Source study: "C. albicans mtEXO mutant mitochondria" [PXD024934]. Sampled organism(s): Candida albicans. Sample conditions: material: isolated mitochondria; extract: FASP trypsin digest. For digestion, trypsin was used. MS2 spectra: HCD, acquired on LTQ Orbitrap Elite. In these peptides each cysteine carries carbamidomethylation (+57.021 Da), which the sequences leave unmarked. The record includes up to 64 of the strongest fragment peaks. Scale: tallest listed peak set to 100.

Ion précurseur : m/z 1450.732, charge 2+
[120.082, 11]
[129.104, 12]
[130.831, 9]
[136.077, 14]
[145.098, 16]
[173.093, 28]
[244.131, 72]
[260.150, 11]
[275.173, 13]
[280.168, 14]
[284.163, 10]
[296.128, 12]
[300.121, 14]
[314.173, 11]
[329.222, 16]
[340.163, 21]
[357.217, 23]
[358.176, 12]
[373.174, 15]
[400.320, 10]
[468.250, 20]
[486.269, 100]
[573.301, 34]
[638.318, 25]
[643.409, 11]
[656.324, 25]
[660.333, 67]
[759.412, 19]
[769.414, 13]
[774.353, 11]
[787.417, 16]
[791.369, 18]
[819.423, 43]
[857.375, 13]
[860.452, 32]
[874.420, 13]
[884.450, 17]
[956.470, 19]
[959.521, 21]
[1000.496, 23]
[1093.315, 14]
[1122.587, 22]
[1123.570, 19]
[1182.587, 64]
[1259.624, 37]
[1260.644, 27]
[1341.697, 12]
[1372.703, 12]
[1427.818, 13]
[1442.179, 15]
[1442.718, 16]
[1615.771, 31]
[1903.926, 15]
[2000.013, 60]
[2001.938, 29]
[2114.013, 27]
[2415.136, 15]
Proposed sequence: TAAIESTLNPTWNEIHYVTVSSPNQK
Confidence: firm
Elemental formula: C128H198N34O43
Intensity explained: 60%
Backbone bonds with an ion: 15 of 25
Order taken from the database: T1-A2, E5-L8, P10-E14, P23-N24, Q25-K26
Fragment assignments:
[120.082, 11] "?"
[129.104, 12] "y1-H2O"
[130.831, 9] "?"
[136.077, 14] "imm Y"
[145.098, 16] "a2"
[173.093, 28] "b2"
[244.131, 72] "b3"
[260.150, 11] "?"
[275.173, 13] "y2"
[280.168, 14] "?"
[284.163, 10] "?"
[296.128, 12] "?"
[300.121, 14] "?"
[314.173, 11] "int. AIE"
[329.222, 16] "a4"
[340.163, 21] "int. PNQ"
[357.217, 23] "b4"
[358.176, 12] "?"
[373.174, 15] "?"
[400.320, 10] "?"
[468.250, 20] "b5-H2O"
[486.269, 100] "y4"
[573.301, 34] "y5"
[638.318, 25] "?"
[643.409, 11] "?"
[656.324, 25] "b7-H2O"
[660.333, 67] "y6"
[759.412, 19] "y7"
[769.414, 13] "b8-H2O"
[774.353, 11] "?"
[787.417, 16] "b8"
[791.369, 18] "?"
[819.423, 43] "?"
[857.375, 13] "?"
[860.452, 32] "y8"
[874.420, 13] "?"
[884.450, 17] "b9-NH3"
[956.470, 19] "?"
[959.521, 21] "y9"
[1000.496, 23] "y17++"
[1093.315, 14] "?"
[1122.587, 22] "y10"
[1123.570, 19] "?"
[1182.587, 64] "?"
[1259.624, 37] "y11"
[1260.644, 27] "?"
[1341.697, 12] "?"
[1372.703, 12] "y12"
[1427.818, 13] "?"
[1442.179, 15] "?"
[1442.718, 16] "?"
[1615.771, 31] "?"
[1903.926, 15] "?"
[2000.013, 60] "y17"
[2001.938, 29] "?"
[2114.013, 27] "y18"
[2415.136, 15] "b22"